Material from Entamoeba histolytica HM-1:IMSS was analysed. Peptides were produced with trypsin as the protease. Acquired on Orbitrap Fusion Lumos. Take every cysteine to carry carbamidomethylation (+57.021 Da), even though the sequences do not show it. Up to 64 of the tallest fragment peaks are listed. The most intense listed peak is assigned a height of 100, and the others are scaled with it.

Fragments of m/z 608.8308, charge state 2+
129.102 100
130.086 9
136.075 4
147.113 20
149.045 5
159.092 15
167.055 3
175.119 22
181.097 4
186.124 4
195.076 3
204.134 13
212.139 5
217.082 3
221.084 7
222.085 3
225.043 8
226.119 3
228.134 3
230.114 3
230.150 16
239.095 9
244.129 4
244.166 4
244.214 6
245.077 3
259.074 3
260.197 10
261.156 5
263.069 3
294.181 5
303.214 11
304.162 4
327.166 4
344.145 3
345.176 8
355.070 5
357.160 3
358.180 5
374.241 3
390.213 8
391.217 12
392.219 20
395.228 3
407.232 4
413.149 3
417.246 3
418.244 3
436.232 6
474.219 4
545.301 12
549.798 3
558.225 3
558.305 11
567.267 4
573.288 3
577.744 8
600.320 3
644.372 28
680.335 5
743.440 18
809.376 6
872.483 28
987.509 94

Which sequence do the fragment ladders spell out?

The precursor has m/z 608.8308 and charge 2+, which gives a neutral mass of 1215.647 Da.

y ladder from the C-terminus, baseline water + proton = 19.018:
y1 175.119: +156.101 = R
y2 304.162: +129.043 = E
y3 417.246: +113.084 = L/I
y4 545.301: +128.055 = Q
y5 644.372: +99.071 = V
y6 743.440: +99.068 = V
y7 872.483: +129.043 = E
y8 987.509: +115.026 = D
Whole peptide (MH+) minus the last y ion: 229.15 = a gap that may be K + T (this step gives no order)

Here is the b series, read from the N-terminus and starting from a proton (1.007):
b2 230.150: +229.143 = a gap that may be K + T (this step gives no order)
b3 345.176: +115.026 = D
b4 474.219: +129.043 = E
b5 573.288: +99.069 = V

What the steps support is [229.143]DEVVQLER; they leave the rest open. Read L as L or I.

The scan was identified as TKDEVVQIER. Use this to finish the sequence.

229.143 Da is TK, whose residues add up to 229.143.
Calculated mass 1215.646 Da; observed 1215.647 Da.

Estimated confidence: 99%
Ions assigned: 175.119 (y1) | 212.139 (b2-H2O) | 217.082 (int(DE-CO)) | 228.134 (int(VQ)) | 230.150 (b2) | 244.129 (int(KD)) | 245.077 (int(DE)) | 304.162 (y2) | 327.166 (b3-H2O) | 344.145 (int(DEV)) | 345.176 (b3) | 417.246 (y3) | 474.219 (b4) | 545.301 (y4) | 549.798 (y9-NH3 2+) | 558.305 (y9 2+) | 573.288 (b5) | 600.320 (p-NH3 2+) | 644.372 (y5) | 743.440 (y6) | 872.483 (y7) | 987.509 (y8)